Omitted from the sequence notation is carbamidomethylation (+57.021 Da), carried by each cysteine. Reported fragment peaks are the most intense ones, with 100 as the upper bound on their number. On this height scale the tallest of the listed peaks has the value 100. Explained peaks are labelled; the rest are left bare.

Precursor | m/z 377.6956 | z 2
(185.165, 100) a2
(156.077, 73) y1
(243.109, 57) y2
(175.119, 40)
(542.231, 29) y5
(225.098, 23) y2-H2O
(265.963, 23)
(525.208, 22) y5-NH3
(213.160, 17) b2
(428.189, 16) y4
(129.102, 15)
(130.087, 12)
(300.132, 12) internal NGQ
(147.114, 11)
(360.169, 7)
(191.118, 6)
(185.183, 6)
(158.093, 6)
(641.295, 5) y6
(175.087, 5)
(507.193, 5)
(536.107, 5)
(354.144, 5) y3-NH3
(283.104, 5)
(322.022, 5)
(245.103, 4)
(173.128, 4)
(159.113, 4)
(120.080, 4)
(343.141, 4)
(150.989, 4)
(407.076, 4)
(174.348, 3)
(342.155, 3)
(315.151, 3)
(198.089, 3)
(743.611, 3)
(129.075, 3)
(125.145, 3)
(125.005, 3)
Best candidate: LVNGQSH - very strong
Formula: C31H51N11O11
Calculated monoisotopic mass: 753.3770 Da
Intensity explained: 64%
Termini: one end was not made by the enzyme

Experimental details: Biological source: Homo sapiens. Sample conditions: material: serum; clinical group: HLA-conferred type 1 diabetes risk. Proteolytic enzyme: trypsin. How were the spectra acquired? On Q Exactive HF, using HCD.